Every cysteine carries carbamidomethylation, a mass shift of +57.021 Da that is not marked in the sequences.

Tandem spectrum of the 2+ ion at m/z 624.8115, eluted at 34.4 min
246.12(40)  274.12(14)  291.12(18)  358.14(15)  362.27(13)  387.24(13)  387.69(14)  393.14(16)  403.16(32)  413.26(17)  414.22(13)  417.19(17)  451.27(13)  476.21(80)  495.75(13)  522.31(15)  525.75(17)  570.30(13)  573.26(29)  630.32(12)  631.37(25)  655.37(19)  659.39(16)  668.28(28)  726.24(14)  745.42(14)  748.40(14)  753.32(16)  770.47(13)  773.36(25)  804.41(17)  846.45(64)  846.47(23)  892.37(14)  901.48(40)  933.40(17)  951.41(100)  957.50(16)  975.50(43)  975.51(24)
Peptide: CIEVEVGDTVK
Est. probability: 60%
Close rivals: n/a
Interpreted peaks:
246.12: a_2
274.12: b_2
403.16: b_3
846.45: y_8
957.50: y_9-18
975.50: y_9

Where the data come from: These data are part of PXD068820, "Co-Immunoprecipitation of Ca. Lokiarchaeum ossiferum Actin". Biological source: Candidatus Lokiarchaeum ossiferum. Conditions of this sample: material: formaldehyde-crosslinked cell lysate; treatment: anti-Lokiactin antibody pull-down; extract: immunoprecipitation, on-bead digest. Protease used: trypsin. Mass spectrometer used: timsTOF HT.